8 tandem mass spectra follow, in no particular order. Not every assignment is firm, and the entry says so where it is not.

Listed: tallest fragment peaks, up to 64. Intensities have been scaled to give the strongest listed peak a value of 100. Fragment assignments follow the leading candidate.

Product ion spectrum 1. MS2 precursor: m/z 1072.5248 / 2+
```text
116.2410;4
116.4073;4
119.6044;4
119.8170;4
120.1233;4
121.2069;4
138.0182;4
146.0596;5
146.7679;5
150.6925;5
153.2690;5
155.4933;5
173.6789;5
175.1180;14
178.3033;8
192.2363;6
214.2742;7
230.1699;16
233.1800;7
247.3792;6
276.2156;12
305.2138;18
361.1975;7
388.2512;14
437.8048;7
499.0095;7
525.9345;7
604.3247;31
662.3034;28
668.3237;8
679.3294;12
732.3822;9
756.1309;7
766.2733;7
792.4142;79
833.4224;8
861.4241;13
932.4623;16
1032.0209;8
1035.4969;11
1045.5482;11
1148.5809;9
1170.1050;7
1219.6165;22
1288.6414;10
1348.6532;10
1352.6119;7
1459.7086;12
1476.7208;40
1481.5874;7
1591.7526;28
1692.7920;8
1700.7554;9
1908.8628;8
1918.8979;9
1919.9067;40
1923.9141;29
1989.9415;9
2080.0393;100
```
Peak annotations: 175.1180 = y1; 361.1975 = y2; 679.3294 = y4; 792.4142 = y5; 1035.4969 = y7; 1148.5809 = y8; 1219.6165 = y9; 1348.6532 = y10; 1476.7208 = y11; 1591.7526 = y12; 1692.7920 = y13; 668.3237 = b3; 1352.6119 = b9; 662.3034 = y4-NH3; 1459.7086 = y11-NH3; 604.3247 = b3-CH4SO; 732.3822 = b4-CH4SO; 861.4241 = b5-CH4SO; 932.4623 = b6-CH4SO; 1045.5482 = b7-CH4SO; 305.2138 = intact tag
Call: (tmtpro)-M(ox)TDQEAIQDLW(kyn)QWR, probability 0.85
Calculated mass: 2143.0329 Da
Cleavages seen: 11 of 13
From protein: Nucleophosmin (Npm1, Q61937)
Measured neutral mass: 2143.035 Da
Order not shown by the fragments: Q8-D9, W11-Q12

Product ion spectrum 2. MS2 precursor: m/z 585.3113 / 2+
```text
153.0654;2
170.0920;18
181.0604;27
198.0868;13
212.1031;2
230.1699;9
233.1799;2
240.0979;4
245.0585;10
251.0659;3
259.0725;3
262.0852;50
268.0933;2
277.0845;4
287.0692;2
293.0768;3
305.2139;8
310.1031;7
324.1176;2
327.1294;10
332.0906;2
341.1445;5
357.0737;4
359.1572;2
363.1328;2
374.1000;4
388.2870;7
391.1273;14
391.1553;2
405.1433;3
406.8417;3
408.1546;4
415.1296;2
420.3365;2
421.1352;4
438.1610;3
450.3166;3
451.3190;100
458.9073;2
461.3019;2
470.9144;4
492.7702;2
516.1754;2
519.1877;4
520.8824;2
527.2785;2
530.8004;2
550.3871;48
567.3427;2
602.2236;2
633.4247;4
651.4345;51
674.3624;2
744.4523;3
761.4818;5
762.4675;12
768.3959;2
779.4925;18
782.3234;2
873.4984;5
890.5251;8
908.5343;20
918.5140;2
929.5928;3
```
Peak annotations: 451.3190 = y1; 550.3871 = y2; 651.4345 = y3; 779.4925 = y4; 908.5343 = y5; 262.0852 = b2; 391.1273 = b3; 519.1877 = b4; 633.4247 = y3-H2O; 761.4818 = y4-H2O; 762.4675 = y4-NH3; 890.5251 = y5-H2O; 198.0868 = b2-CH4SO; 245.0585 = b2-NH3; 327.1294 = b3-CH4SO; 374.1000 = b3-NH3; 602.2236 = b5-H2O; 363.1328 = a3; 259.0725 = int M(ox)E-H2O; 277.0845 = int M(ox)E; 341.1445 = int EQT-H2O; 359.1572 = int EQT; 405.1433 = int M(ox)EQ; 305.2139 = intact tag
Call: NM(ox)EQTVK(tmtpro), probability 0.99
Calculated mass: 1168.6083 Da
Cleavages seen: 5 of 6
Measured neutral mass: 1168.608 Da
Order not shown by the fragments: N1-M2

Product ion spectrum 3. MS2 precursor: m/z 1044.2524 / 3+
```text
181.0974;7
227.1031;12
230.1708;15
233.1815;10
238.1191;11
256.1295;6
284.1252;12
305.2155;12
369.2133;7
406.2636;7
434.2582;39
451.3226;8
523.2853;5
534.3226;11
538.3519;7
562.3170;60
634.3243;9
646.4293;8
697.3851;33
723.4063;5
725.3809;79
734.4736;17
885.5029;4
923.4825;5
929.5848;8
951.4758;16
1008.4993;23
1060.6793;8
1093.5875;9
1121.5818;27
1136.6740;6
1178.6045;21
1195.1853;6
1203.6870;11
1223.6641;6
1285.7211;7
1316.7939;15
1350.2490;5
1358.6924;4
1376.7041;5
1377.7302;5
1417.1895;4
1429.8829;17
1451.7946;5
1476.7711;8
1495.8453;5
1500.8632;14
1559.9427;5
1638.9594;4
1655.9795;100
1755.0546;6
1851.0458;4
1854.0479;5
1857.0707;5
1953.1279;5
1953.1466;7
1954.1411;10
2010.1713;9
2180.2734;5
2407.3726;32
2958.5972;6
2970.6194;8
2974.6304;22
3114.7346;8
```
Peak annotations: 451.3226 = y1; 538.3519 = y2; 734.4736 = y4; 1060.6793 = y7; 1316.7939 = y10; 1429.8829 = y11; 1655.9795 = y13; 1755.0546 = y14; 1953.1466 = y16; 2010.1713 = y17; 2180.2734 = y19; 1203.6870 = y21++; 434.2582 = b1; 562.3170 = b2; 725.3809 = b3; 951.4758 = b5; 1008.4993 = b6; 1121.5818 = b7; 1178.6045 = b8; 1376.7041 = b10; 1638.9594 = y13-NH3; 1195.1853 = y21-NH3++; 1358.6924 = b10-H2O; 406.2636 = a1; 534.3226 = a2; 697.3851 = a3; 923.4825 = a5; 1093.5875 = a7; 227.1031 = int PE; 238.1191 = int GPT-H2O; 256.1295 = int GPT; 284.1252 = int PEG; 369.2133 = int LGPT; 305.2155 = intact tag; 1954.1411 = y16 isotope
Call: (tmtpro)-EQYPEGLGPTVPELGAQGIRPVSK(tmtpro), probability 0.99
Calculated mass: 3129.7319 Da
Cleavages seen: 15 of 23
From protein: Isochorismatase domain-containing protein 2A (Isoc2a, P85094)
Measured neutral mass: 3129.735 Da
Order not shown by the fragments: P4-E5, P9-T10, P12-E13, G15-Q17, G18-R20, P21-V22

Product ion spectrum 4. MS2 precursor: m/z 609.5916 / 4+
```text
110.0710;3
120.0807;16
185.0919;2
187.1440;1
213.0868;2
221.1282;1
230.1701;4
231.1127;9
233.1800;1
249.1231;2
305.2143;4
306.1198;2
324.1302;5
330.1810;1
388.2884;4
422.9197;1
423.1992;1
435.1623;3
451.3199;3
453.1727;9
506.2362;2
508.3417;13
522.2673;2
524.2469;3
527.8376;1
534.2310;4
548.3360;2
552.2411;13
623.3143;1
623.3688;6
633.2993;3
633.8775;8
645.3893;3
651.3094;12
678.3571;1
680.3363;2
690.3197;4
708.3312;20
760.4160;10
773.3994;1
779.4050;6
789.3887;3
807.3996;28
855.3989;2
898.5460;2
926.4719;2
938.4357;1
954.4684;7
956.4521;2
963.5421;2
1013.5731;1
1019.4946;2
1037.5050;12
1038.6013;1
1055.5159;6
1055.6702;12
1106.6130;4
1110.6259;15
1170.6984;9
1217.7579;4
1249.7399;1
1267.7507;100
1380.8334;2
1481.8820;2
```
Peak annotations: 451.3199 = y1; 508.3417 = y2; 623.3688 = y3; 1055.6702 = y4; 1170.6984 = y5; 1267.7507 = y6; 1380.8334 = y7; 1481.8820 = y8; 324.1302 = b3; 453.1727 = b4; 552.2411 = b5; 651.3094 = b6; 708.3312 = b7; 807.3996 = b8; 954.4684 = b9; 1055.5159 = b10; 1249.7399 = y6-H2O; 306.1198 = b3-H2O; 435.1623 = b4-H2O; 534.2310 = b5-H2O; 633.2993 = b6-H2O; 690.3197 = b7-H2O; 789.3887 = b8-H2O; 1037.5050 = b10-H2O; 524.2469 = a5; 623.3143 = a6; 680.3363 = a7; 779.4050 = a8; 926.4719 = a9; 185.0919 = int PD-CO; 213.0868 = int PD; 221.1282 = int FT-CO; 231.1127 = int FT-H2O; 249.1231 = int FT; 423.1992 = int GHEV; 548.3360 = int DK(tmtpro); 645.3893 = int PDK(tmtpro); 760.4160 = int PDK(tmtpro)D; 110.0710 = imm H; 120.0807 = imm F; 305.2143 = intact tag
Call: EGHEVVGVFTIPDK(tmtpro)DGK(tmtpro), probability 0.99
Calculated mass: 2434.3353 Da
Cleavages seen: 14 of 16
From protein: Cytosolic 10-formyltetrahydrofolate dehydrogenase (Aldh1l1, Q8R0Y6)
Measured neutral mass: 2434.337 Da
Order not shown by the fragments: E1-H3

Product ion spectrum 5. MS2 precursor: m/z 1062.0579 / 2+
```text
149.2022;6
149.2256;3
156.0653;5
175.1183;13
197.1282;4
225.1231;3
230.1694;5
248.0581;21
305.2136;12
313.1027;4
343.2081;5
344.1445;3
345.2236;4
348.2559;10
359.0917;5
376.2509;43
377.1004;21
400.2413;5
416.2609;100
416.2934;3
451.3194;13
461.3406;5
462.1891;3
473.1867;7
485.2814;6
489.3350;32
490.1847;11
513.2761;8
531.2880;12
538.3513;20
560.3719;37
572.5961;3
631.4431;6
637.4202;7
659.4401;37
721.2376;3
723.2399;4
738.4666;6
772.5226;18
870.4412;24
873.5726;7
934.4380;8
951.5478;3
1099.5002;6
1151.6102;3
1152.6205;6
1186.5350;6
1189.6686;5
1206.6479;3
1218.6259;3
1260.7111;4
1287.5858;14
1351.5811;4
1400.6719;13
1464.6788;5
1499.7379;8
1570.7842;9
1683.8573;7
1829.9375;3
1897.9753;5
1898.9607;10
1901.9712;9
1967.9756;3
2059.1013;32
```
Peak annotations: 175.1183 = y1; 345.2236 = y3; 416.2609 = y4; 531.2880 = y5; 934.4380 = y9; 1351.5811 = y14; 1464.6788 = y15; 376.2509 = b1; 489.3350 = b2; 560.3719 = b3; 659.4401 = b4; 772.5226 = b5; 873.5726 = b6; 1189.6686 = b10; 1260.7111 = b11; 870.4412 = y9-CH4SO; 1186.5350 = y13-CH4SO; 1287.5858 = y14-CH4SO; 1400.6719 = y15-CH4SO; 1499.7379 = y16-CH4SO; 1570.7842 = y17-CH4SO; 1683.8573 = y18-CH4SO; 348.2559 = a1; 461.3406 = a2; 631.4431 = a4; 305.2136 = intact tag
Call: (tmtpro)-AIAVLTSGGDAQGM(ox)N(deam)AAVR, probability 0.99
Calculated mass: 2122.1013 Da
Cleavages seen: 12 of 18
From protein: ATP-dependent 6-phosphofructokinase, muscle type (Pfkm, P47857)
Measured neutral mass: 2122.101 Da
Order not shown by the fragments: S7-D10, Q12-M14, A17-V18

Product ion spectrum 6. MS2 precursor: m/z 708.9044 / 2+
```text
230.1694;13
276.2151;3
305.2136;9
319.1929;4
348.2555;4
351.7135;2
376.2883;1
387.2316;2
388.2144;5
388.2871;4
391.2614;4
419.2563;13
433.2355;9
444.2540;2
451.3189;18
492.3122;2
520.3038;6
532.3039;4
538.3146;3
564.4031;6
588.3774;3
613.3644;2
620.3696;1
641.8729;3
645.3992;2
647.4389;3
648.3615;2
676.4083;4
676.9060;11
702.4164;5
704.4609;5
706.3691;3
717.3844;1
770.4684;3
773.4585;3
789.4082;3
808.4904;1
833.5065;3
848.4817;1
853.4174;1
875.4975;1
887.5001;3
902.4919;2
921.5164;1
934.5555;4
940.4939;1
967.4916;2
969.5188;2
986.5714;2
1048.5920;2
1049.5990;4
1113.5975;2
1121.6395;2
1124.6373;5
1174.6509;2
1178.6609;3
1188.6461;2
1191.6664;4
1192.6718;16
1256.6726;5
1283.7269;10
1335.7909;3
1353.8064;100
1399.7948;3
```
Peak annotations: 451.3189 = y1; 564.4031 = y2; 419.2563 = b1; 520.3038 = b2; 706.3691 = b4; 647.4389 = y3-CH4SO; 704.4609 = y4-CH4SO; 833.5065 = y5-CH4SO; 934.5555 = y6-CH4SO; 789.4082 = b5-CH4SO; 902.4919 = b6-CH4SO; 391.2614 = a1; 492.3122 = a2; 676.9060 = parent-CH4SO++; 305.2136 = intact tag
Call: (tmtpro)-NTQ(deam)GM(ox)LK(tmtpro), probability 0.50
Measured neutral mass: 1415.794 Da

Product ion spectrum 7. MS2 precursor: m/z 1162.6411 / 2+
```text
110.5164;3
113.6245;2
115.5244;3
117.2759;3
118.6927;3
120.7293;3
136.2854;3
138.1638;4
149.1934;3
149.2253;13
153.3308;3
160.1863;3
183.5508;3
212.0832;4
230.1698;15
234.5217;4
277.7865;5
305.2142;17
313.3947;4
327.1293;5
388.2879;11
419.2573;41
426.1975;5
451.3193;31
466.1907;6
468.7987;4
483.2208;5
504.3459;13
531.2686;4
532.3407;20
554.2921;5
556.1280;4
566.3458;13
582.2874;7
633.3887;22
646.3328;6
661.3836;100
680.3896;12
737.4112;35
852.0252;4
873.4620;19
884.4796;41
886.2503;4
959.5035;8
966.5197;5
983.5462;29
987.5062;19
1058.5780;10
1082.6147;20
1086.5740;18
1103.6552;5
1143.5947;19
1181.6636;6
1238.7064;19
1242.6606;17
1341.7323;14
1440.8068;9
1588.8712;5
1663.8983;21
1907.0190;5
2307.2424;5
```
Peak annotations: 451.3193 = y1; 566.3458 = y2; 680.3896 = y3; 737.4112 = y4; 884.4796 = y5; 983.5462 = y6; 1082.6147 = y7; 1238.7064 = y9; 1663.8983 = y13; 419.2573 = b1; 532.3407 = b2; 661.3836 = b3; 873.4620 = b5; 987.5062 = b6; 1086.5740 = b7; 1143.5947 = b8; 1242.6606 = b9; 1341.7323 = b10; 1440.8068 = b11; 966.5197 = y6-NH3; 504.3459 = a2; 633.3887 = a3; 1058.5780 = a7; 327.1293 = int PDN; 426.1975 = int PDNV; 483.2208 = int PDNVG; 582.2874 = int PDNVGV; 305.2142 = intact tag
Call: (tmtpro)-NLEPDNVGVVVFGNDK(tmtpro), probability 0.99
Calculated mass: 2323.2669 Da
Cleavages seen: 14 of 15
From protein: ATP synthase F(1) complex subunit alpha, mitochondrial (Atp5f1a, Q03265)
Measured neutral mass: 2323.268 Da
Order not shown by the fragments: P4-D5

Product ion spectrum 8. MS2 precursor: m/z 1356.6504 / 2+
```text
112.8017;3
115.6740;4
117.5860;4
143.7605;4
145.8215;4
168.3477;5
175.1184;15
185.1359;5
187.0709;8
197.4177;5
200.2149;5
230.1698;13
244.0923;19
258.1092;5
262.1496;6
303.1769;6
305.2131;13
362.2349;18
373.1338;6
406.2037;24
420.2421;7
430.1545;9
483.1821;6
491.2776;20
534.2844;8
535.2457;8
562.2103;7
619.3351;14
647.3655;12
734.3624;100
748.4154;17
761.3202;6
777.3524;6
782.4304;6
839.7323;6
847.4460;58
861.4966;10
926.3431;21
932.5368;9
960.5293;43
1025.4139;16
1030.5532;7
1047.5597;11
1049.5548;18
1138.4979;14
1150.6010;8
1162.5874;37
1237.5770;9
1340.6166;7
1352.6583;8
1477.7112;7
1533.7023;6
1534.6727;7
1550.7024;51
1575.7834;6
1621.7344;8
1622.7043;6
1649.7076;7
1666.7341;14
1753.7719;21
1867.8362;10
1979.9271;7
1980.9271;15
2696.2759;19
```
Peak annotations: 175.1184 = y1; 262.1496 = y2; 406.2037 = y4; 535.2457 = y5; 777.3524 = y7; 926.3431 = y8; 1025.4139 = y9; 1138.4979 = y10; 1550.7024 = y14; 362.2349 = b1; 491.2776 = b2; 619.3351 = b3; 734.3624 = b4; 847.4460 = b5; 960.5293 = b6; 1047.5597 = b7; 1162.5874 = b8; 932.5368 = a6; 187.0709 = int EG; 244.0923 = int QD; 258.1092 = int EQ; 373.1338 = int EQD; 305.2131 = intact tag
Call: [+304.2071]-GEQDLISN[+0.9840]GQQVLVC[+45.9877]NQEGSSR, probability 0.90
From protein: ATP-dependent (S)-NAD(P)H-hydrate dehydratase (Naxd, Q9CZ42)
Measured neutral mass: 2711.286 Da

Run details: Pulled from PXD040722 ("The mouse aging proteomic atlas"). Sample organism: Mus musculus. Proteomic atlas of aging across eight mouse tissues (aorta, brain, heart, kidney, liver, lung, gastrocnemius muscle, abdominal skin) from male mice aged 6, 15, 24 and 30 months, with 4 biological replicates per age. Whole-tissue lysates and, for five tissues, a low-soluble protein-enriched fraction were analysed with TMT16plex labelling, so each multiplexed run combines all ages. The proteins had been digested by trypsin. Data were collected on Orbitrap Fusion Lumos.